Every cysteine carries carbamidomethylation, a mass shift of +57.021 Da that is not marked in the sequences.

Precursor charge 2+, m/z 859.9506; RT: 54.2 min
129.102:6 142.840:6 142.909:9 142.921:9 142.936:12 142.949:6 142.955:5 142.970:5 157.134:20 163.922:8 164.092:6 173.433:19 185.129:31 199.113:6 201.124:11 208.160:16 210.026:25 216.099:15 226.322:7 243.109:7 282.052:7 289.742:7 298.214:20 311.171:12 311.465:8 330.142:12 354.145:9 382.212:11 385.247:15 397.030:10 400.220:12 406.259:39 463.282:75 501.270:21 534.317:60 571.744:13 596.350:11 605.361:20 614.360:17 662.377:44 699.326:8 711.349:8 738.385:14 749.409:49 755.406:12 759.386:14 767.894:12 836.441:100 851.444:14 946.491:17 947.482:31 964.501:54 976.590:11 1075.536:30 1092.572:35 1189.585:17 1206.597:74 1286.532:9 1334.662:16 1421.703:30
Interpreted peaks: y2 (208.160) | y4 (406.259) | y5 (463.282) | y6 (534.317) | y7 (605.361) | y8 (662.377) | y9 (749.409) | y10 (836.441) | y11 (964.501) | y12 (1092.572) | y13 (1206.597) | y14 (1334.662) | y15 (1421.703) | y15(2+) (711.349) | y16(2+) (767.894) | b2 (185.129) | b3 (298.214) | b4 (385.247) | b7 (755.406) | y11-H2O (946.491) | y11-NH3 (947.482) | y12-NH3 (1075.536) | y13-NH3 (1189.585) | y16-NH3(2+) (759.386) | b7-NH3 (738.385) | a2 (157.134) | precursor-NH3(2+) (851.444) | int(LS) (201.124) | int(SQ) (216.099) | int(QN) (243.109) | int(SQN) (330.142) | int(ALSQ) (400.220)
Best candidate: LALSQNQQSSGAAGPTGK(+4.03)
Match probability: 0.99
Next best: -
Calculated mass: 1717.8897 Da; Share of listed intensity explained: 77%; Backbone bonds with an ion: 14 of 17; Organism: Homo sapiens; Residues the ladder does not order: L1-A2, P15-T16, G17-K18

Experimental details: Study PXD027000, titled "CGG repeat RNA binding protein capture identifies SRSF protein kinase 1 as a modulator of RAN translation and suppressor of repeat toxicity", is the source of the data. Origin (species): Homo sapiens. Sample details: strain: HEK293T; material: cells; extract: FLAG pull-down of PP7-tagged RNA. The sample was digested using trypsin. Spectra were acquired by HCD fragmentation; the instrument was Orbitrap Fusion.